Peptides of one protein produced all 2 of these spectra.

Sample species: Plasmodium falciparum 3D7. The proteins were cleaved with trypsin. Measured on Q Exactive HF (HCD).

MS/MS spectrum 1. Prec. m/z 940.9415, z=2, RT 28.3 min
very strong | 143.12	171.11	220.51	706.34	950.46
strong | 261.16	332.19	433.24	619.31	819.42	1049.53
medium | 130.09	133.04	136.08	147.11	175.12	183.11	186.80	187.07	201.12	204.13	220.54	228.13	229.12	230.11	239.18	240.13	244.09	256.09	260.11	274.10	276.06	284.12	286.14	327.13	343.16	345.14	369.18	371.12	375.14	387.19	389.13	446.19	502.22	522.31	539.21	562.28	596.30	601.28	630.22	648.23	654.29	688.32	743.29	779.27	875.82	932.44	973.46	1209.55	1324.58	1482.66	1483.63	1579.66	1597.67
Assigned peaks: 706.34: y8; 143.12: a2; 171.11: b2; 950.46: y10; 819.42: y9; 619.31: y7; 261.16: y3; 433.24: y5; 332.19: y4; 1049.53: y11; 1324.58: y13; 147.11: y1; 204.13: y2; 229.12: int. LD; 562.28: y6; 1209.55: y12; 1482.66: y15; 276.06: int. DC(cam); 375.14: int. DC(cam)V; 256.09: int. DGT-18; 1597.67: y16; 274.10: int. DGT; 130.09: y1-17; 183.11: int. LS-18; 389.13: int. DGTD; 286.14: int. LDG; 688.32: y8-18; 260.11: int. C(cam)V; 187.07: int. GE; 201.12: int. LS; 230.11: int. TAG; 387.19: int. LDGT; 133.04: immonium C(cam)
Potential peptides:
1. AVLDGTDC(cam)VMLSGETAGGK	99%

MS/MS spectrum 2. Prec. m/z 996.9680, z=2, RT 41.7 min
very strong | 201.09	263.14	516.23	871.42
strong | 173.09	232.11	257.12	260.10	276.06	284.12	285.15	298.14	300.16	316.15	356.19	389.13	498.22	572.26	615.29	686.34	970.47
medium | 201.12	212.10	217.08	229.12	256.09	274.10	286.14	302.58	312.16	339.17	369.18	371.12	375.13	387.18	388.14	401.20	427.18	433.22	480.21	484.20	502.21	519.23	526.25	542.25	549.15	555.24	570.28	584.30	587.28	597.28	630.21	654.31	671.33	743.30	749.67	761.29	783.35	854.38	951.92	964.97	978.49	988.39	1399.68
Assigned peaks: 201.09: b2; 871.42: b9; 516.23: b5; 263.14: y2; 300.16: b3; 498.22: b5-18; 615.29: b6; 257.12: int. ANA; 316.15: int. VTD; 285.15: int. VAN; 686.34: b7; 389.13: int. DGTD; 298.14: int. VTD-18; 173.09: a2; 970.47: b10; 375.13: int. DC(cam)V; 256.09: int. DGT-18; 597.28: b6-18; 854.38: b9-17; 401.20: b4; 286.14: int. DVA; 274.10: int. DGT; 783.35: b8-17; 387.18: int. TDVA
Potential peptides:
1. AEVTDVANAVLDGTDC(cam)VML	99%

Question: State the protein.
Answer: Pyruvate kinase (PF3D7_0626800, C6KTA4).

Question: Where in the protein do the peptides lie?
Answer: AEVTDVANAVLDGTDCVML (328-346), AVLDGTDCVMLSGETAGGK (336-354).

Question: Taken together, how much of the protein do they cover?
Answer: Of 511 residues, they cover 27 (5%).